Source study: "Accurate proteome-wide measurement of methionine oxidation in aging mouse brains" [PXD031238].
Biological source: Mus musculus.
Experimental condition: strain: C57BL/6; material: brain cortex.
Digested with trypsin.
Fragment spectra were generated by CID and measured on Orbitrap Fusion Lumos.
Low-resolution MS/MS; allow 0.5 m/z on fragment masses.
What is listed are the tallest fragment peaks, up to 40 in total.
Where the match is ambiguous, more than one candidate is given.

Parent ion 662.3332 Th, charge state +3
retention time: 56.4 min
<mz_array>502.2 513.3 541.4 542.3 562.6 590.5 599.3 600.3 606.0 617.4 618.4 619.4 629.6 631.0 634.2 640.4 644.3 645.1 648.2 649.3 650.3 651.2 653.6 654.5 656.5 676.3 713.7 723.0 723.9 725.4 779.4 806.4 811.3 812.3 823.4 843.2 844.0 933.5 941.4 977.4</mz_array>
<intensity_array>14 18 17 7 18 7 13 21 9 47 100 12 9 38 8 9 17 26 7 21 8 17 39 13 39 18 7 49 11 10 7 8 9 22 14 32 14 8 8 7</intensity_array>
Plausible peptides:
1. IKDALPSPGEWEDLASEK	90%
Elemental formula: C88H137N21O31
Mass error: -0.6 ppm
Intensity explained: 33%
Bond coverage: 5 of 17
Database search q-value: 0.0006
Protein's organism: Mus musculus
Measured neutral mass: 1983.978 Da
Assignments: 541.4 is b5; 542.3 is b5+i; 631.0 is y11^2; 644.3 is y6-H2O; 653.6 is b12-H2O^2; 656.5 is precursor-H2O^3; 723.0 is y13^2; 725.4 is b7; 779.4 is y14^2; 812.3 is b15^2; 977.4 is y8